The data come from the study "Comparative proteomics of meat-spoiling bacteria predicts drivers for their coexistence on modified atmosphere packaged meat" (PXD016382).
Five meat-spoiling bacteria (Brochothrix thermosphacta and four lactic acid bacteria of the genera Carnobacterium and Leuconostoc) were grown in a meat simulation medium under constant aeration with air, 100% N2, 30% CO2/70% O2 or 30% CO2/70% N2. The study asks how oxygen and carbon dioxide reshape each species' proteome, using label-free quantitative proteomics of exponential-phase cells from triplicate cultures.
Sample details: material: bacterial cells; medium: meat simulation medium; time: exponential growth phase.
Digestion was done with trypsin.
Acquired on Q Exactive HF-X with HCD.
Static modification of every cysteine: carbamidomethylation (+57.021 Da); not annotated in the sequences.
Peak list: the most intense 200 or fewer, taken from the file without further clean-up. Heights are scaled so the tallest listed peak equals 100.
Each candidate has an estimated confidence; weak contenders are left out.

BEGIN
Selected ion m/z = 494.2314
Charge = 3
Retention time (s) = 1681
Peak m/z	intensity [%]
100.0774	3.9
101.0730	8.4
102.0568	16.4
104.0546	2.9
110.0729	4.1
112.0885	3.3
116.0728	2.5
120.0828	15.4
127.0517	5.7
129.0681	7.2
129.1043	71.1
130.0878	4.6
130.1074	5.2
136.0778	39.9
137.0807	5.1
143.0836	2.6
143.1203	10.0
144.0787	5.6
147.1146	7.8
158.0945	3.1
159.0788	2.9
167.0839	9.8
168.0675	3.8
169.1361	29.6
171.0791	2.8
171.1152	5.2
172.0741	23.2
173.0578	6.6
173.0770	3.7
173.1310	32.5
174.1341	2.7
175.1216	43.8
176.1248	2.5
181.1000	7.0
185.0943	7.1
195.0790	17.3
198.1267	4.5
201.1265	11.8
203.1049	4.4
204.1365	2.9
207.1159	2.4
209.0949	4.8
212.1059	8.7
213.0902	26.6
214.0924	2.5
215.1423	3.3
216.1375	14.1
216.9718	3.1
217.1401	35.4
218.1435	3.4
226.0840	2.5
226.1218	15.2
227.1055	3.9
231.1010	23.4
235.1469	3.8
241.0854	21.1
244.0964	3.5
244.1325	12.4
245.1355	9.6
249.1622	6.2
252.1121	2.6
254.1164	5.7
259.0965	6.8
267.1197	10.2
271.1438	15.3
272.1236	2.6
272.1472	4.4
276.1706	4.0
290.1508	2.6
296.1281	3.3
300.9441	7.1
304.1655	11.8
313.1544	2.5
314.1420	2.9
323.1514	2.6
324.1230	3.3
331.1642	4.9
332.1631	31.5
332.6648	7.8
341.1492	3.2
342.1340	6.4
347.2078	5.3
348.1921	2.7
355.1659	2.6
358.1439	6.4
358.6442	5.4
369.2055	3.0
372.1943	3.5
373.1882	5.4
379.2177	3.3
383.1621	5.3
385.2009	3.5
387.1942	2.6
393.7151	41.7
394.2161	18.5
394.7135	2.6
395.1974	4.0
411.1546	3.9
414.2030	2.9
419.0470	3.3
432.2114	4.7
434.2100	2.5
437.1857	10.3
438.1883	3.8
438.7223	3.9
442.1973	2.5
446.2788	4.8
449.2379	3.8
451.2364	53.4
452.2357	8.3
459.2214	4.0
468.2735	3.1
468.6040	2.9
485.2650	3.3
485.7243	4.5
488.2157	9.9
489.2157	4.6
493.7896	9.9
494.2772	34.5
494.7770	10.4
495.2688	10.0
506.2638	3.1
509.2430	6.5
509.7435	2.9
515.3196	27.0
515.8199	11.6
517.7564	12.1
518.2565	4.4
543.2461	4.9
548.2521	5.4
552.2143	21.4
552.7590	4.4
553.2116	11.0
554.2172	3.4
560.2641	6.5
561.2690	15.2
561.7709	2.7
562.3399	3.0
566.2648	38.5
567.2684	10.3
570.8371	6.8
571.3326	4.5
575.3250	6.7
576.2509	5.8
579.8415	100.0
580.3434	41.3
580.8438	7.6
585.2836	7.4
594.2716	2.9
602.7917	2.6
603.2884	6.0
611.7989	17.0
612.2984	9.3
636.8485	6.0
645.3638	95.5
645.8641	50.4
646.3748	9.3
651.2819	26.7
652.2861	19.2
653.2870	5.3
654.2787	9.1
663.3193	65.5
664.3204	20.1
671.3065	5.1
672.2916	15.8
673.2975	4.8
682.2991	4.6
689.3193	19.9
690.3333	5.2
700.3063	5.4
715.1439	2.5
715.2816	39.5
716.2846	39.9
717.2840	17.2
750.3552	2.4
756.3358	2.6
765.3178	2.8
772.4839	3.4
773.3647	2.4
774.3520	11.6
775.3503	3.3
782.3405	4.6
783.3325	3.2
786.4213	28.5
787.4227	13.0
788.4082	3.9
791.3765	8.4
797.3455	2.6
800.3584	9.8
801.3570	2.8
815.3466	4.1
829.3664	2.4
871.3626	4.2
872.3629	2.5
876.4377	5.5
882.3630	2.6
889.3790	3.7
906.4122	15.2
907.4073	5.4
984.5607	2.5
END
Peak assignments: 175.1216 y(1) +R; 304.1655 y(2) +E; 451.2364 y(3) +F; 226.1218 y(3) 2+; 566.2648 y(4) +D; 663.3193 y(5) +P; 332.1631 y(5) 2+; 791.3765 y(6) +Q; 906.4122 y(7) +D; 517.7564 y(8) 2+ +K; 561.2690 y(9) 2+ +S; 611.7989 y(10) 2+ +T; 259.0965 b(2) +EE; 158.0945 y(1)-NH3; 434.2100 y(3)-NH3; 548.2521 y(4)-H2O; 773.3647 y(6)-H2O; 774.3520 y(6)-NH3; 889.3790 y(7)-NH3; 509.2430 y(8)-NH3 2+; 552.7590 y(9)-NH3 2+; 602.7917 y(10)-H2O 2+; 603.2884 y(10)-NH3 2+; 241.0854 b(2)-H2O; 342.1340 b(3)-H2O; 672.2916 b(6)-H2O; 800.3584 b(7)-H2O; 102.0568 a(1); 231.1010 a(2); 313.1544 internal SKD-H2O; 331.1642 internal SKD; 341.1492 internal DQP; 372.1943 internal KDQ; 101.0730 immonium Q; 112.0885 immonium R-NH3; 120.0828 immonium F; 176.1248 y(1) 13C; 332.6648 y(5) 2+ 13C; 452.2357 y(3) 13C; 509.7435 y(8)-NH3 2+ 13C; 518.2565 y(8) 2+ 13C; 561.7709 y(9) 2+ 13C; 567.2684 y(4) 13C; 612.2984 y(10) 2+ 13C; 664.3204 y(5) 13C; 673.2975 b(6)-H2O 13C; 775.3503 y(6)-NH3 13C; 801.3570 b(7)-H2O 13C; 907.4073 y(7) 13C
Peptide: EETSKDQPDFER, secure
Formula: C61H93N17O26; Precursor error: +16.6 ppm; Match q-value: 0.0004; Protein's organism: Carnobacterium divergens; Precursor neutral mass: 1479.672 Da; Order not shown by the fragments: none